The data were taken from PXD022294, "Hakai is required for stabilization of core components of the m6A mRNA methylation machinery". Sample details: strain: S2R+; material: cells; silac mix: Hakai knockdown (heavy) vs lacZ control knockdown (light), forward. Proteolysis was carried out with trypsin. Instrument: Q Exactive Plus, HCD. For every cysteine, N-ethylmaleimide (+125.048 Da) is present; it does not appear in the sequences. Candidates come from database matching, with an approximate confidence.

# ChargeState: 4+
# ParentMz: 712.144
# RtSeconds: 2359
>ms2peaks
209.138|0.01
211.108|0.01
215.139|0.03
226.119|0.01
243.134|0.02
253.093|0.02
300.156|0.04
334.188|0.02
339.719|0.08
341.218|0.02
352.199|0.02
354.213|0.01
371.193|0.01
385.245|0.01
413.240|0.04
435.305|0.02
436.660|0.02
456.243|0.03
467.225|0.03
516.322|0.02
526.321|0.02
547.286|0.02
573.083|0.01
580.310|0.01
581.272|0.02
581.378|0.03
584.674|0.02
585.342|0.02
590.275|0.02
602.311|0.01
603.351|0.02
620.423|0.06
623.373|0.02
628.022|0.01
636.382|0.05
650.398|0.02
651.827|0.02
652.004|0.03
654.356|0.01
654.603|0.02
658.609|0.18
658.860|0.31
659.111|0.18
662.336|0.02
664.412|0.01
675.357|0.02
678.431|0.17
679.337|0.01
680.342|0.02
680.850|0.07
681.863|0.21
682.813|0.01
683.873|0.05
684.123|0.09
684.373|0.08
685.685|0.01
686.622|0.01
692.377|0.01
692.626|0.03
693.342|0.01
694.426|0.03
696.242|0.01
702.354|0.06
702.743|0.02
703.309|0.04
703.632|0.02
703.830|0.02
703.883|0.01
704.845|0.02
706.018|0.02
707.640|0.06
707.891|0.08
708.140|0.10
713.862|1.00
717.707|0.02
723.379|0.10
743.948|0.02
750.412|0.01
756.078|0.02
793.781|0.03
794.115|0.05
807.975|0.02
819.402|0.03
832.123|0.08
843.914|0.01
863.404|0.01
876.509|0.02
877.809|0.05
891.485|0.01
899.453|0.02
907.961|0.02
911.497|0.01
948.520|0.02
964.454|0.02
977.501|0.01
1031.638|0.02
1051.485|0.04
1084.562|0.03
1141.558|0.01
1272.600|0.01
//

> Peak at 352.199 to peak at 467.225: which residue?
The peaks are 115.026 apart, matching aspartate (D) with residue mass 115.027.

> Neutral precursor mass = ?
First m/z − 1.00728, then × 4: 2844.547 Da.

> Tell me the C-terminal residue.
It is arginine (R).

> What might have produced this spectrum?
LTHDLQEKEHQQAQKPQKPPLPVR
Probability correct: 0.99
Other candidates: -

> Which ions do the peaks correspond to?
658.860 → y22⁴⁺+i
659.111 → y22⁴⁺+2i
658.609 → y22⁴⁺
678.431 → y6
708.140 → p-NH3⁴⁺+i
723.379 → b18³⁺
684.123 → y23⁴⁺+i
339.719 → y6²⁺
832.123 → y21³⁺
707.891 → p-NH3⁴⁺
684.373 → y23⁴⁺+2i
707.640 → p-H2O⁴⁺
794.115 → y20³⁺+i
683.873 → y23⁴⁺
877.809 → y22³⁺
819.402 → b7-H2O
793.781 → y20³⁺
1084.562 → b18²⁺
215.139 → b2
467.225 → b4
581.378 → y5
807.975 → y14²⁺
352.199 → b3
516.322 → y9²⁺
584.674 → y15³⁺
1031.638 → y9
334.188 → b3-H2O
743.948 → y13²⁺
907.961 → b15²⁺
876.509 → y15²⁺
680.342 → b11²⁺
899.453 → b15-NH3²⁺
371.193 → LQE internal
580.310 → b5
354.213 → y3-NH3
911.497 → y23³⁺
843.914 → b14²⁺